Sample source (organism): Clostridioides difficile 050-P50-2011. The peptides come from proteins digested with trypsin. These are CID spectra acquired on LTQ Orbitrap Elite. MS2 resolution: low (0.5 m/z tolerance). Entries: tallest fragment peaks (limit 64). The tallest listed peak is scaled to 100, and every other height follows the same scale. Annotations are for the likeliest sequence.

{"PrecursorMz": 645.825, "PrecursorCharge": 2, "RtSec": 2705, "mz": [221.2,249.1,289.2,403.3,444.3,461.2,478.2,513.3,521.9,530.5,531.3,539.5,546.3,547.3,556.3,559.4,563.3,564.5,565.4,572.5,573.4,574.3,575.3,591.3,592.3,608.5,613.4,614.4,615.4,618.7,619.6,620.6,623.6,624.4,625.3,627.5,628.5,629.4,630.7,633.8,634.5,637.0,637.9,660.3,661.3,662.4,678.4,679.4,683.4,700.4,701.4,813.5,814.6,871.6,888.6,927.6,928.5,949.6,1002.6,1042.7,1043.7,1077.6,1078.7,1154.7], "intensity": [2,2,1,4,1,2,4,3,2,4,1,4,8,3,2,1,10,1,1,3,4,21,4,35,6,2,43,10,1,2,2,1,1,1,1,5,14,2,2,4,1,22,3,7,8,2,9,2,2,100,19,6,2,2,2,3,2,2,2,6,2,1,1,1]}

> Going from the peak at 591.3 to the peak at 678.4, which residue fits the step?
That is a gap of 87.1, so it matches serine (S) (residue mass 87.0).

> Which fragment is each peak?
y2	289.2
y3	403.3
b4	478.2
a5 or y10-H2O²⁺	563.3
y10²⁺	572.5
b5-H2O	573.4
b5-NH3	574.3
b5-NH3 13C	575.3
b5	591.3
b5 13C	592.3
y5	613.4
y5 13C	614.4
p-H2O²⁺	637.0
b6-H2O	660.3
b6-NH3	661.3
b6-NH3 13C	662.4
b6	678.4
b6 13C	679.4
y6-NH3	683.4
y6	700.4
y6 13C	701.4
y7	813.5
y7 13C	814.6
y8	927.6
y8 13C	928.5
y9	1042.7
y9 13C	1043.7

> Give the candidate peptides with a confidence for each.
FTDNISPLNNR
Confidence: very strong
Other contenders: none found

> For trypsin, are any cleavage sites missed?
None were missed.

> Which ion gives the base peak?
For m/z 700.4, the assignment is y6: the last 6 residues (SPLNNR), charge 1+.

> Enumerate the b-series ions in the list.
b4, b5 and b6.

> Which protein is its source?
Calcium-binding adhesion protein (KRM00_001862, A0AAN5VLD5), residues 1558 to 1568; it is shared, with other genes numbering 4.